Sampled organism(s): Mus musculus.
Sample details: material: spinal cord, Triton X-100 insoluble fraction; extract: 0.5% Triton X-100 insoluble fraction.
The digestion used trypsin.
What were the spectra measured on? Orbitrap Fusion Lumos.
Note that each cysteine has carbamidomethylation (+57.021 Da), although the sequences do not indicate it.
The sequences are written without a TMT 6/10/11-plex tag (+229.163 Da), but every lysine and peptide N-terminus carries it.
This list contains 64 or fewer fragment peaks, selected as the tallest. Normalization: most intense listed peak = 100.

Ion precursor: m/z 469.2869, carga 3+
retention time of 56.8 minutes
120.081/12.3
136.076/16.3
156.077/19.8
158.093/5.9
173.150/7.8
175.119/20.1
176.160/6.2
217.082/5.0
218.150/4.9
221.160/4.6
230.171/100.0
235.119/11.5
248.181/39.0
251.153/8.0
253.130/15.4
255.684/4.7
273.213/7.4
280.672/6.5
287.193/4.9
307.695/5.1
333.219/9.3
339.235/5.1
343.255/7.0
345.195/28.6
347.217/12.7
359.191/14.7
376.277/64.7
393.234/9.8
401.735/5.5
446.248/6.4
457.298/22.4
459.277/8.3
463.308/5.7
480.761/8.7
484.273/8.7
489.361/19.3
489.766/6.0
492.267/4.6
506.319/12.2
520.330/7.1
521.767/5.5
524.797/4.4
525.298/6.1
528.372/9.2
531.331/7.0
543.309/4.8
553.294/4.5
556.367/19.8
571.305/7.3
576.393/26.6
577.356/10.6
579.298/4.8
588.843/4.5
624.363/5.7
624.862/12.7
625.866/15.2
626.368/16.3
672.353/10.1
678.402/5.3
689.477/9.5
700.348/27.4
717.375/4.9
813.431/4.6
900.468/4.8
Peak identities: 376.28 [y1 +K], 489.36 [y2 +L], 576.39 [y3 +S], 689.48 [y4 +L], 531.33 [y7(2+) +RSE], 345.20 [b1 +D], 251.15 [b2(2+) +R], 717.38 [b4 +SE], 359.19 [b4(2+)], 484.27 [b2-NH3], 571.31 [b3-NH3], 700.35 [b4-NH3], 813.43 [b5-NH3], 900.47 [b6-NH3], 230.17 [cleaved tag]
ID: DRSELSLK
Estimated probability: 0.99
PTMs: only the fixed ones
Formula: C55[13C]8H110N14[15N]2O19
Calculated mass: 1404.8342 Da
Intensity explained: 42%
Cleavages seen: 6 of 7
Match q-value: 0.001
Protein: Proto-oncogene vav (Vav1, P27870)
Protein positions: 797-804
Species: Mus musculus
Neutral mass: 1404.839 Da